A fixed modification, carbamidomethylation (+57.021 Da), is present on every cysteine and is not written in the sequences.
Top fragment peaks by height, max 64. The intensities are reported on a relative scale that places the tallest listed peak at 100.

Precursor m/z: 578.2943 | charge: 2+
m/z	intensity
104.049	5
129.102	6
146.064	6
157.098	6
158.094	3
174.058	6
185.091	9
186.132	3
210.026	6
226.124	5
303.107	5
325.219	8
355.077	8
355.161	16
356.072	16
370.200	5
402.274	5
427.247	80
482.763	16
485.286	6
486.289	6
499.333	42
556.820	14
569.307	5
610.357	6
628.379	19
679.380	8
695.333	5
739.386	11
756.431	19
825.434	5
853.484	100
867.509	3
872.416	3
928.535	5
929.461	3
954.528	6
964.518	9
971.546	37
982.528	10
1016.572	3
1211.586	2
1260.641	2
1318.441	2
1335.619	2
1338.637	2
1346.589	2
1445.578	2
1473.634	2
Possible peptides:
1. [Acetyl]-MEPQEPVKR, 99%
Molecular formula: C49H82N14O16S
Precursor error: -1.2 ppm
Backbone bonds with an ion: 5 of 8
Order not shown by the fragments: P6-R9
Fragment ions:
499.333 y4
628.379 y5
756.431 y6
853.484 y7
427.247 y7++
982.528 y8
174.058 b1
158.094 y1-NH3
610.357 y5-H2O
964.518 y8-H2O
482.763 y8-H2O++
146.064 a1
355.161 int(EPQ)

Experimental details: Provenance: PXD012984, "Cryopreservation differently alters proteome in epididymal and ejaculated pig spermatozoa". Species sampled: Sus scrofa domesticus. The peptides come from proteins digested with trypsin. Instrument: TripleTOF 5600.